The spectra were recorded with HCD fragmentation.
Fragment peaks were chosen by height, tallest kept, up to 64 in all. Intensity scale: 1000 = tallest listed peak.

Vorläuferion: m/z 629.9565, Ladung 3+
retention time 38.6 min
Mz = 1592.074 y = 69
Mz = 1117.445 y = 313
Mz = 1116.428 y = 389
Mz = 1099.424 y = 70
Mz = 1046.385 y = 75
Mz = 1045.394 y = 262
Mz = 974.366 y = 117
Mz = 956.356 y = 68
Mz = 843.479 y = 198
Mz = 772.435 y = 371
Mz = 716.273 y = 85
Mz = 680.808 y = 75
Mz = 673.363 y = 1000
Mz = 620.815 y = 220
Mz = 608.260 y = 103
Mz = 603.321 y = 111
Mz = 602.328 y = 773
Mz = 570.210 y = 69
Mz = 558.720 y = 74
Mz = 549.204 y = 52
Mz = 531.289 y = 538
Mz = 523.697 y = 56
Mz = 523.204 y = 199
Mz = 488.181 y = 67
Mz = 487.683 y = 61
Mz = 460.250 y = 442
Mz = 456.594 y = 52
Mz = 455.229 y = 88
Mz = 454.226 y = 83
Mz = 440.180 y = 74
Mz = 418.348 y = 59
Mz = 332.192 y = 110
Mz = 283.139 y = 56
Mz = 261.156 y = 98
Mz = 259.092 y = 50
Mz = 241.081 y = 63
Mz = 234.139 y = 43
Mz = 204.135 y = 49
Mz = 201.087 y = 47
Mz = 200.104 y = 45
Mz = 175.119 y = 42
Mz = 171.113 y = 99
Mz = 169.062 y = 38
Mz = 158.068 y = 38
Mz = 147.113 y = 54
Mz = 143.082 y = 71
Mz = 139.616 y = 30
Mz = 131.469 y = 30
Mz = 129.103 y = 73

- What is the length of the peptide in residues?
  It has 21 residues.

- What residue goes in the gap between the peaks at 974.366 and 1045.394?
  Subtraction gives 71.028, which matches the residue mass of alanine (A) (71.037).

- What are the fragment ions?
  y1 +K	147.113
y2 +G	204.135
y3 +G	261.156
y4 +A	332.192
y6 +GA	460.250
y7 +A	531.289
y8 +A	602.328
y9 +A	673.363
y10 +V	772.435
y11 +A	843.479
b7	716.273
b9 +EE	974.366
b10 +A	1045.394
b11 +A	1116.428
y1-H2O	129.103
b2-H2O	169.062
b5-H2O	440.180
b9-H2O	956.356
AA internal	143.082
AV internal	171.113
GAA internal	200.104
AE internal	201.087
EE-H2O internal	241.081
EE internal	259.092

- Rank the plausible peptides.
  EGAAEEEEEAAVAAAGAAGGK, probability 99%

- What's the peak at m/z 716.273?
  Peak at m/z 716.273, assigned b7: the first 7 residues (EGAAEEE), charge 1+.